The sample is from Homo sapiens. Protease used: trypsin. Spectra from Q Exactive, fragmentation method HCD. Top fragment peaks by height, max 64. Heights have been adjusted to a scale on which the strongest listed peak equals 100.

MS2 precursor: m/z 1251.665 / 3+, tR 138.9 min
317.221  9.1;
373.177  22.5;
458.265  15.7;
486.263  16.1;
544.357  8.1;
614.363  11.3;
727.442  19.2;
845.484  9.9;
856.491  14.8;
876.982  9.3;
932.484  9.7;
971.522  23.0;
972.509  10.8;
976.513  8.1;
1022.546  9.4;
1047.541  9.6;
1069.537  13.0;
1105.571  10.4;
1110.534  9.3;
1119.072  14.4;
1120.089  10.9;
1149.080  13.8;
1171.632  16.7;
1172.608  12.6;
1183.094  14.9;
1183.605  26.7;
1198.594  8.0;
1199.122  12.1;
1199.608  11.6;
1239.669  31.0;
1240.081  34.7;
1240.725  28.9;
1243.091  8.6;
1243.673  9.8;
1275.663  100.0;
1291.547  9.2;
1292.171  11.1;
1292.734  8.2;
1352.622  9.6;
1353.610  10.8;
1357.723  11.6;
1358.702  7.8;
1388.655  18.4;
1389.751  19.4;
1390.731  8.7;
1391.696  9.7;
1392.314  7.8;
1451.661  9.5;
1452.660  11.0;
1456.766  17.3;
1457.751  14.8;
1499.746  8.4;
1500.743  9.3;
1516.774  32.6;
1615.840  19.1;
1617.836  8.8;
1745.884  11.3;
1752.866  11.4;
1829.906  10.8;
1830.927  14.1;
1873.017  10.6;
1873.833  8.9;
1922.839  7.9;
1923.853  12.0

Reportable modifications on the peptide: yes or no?
None.

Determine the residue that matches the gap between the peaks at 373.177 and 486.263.
Difference 113.086, in line with leucine or isoleucine (L/I) (residue mass 113.084).

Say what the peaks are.
317.22 y3 | 845.48 y8 | 976.51 y9 | 1047.54 y10 | 1275.66 y12 | 1516.77 y14 | 1615.84 y15 | 1105.57 y20++ | 1149.08 y21++ | 1391.70 y25++ | 373.18 b4 | 486.26 b5 | 727.44 b7 | 856.49 b8 | 971.52 b9 | 1171.63 b11 | 1357.72 b12 | 1456.77 b13 | 1069.54 b19++ | 1119.07 b20++ | 1183.09 b21++ | 1239.67 b22++ | 1499.75 y14-NH3 | 932.48 y17-NH3++ | 1745.88 b32-NH3++ | 458.27 a5 | 1183.61 b21++ iso1 | 1500.74 y14-NH3 iso1

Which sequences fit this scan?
{"LGSDIKLEDSLWVSLTDQHVQLPMAMTAENLAVK": "secure, 99%"}

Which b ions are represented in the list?
b4, b5, b7, b8, b9, b11, b12, b13, b19, b20, b21 and b22.

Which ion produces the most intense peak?
What appears at m/z 1275.663 is y12, namely the last 12 residues (PMAMTAENLAVK), charge 1+.

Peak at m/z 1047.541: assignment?
What appears at m/z 1047.541 is y10, namely the last 10 residues (AMTAENLAVK), charge 1+.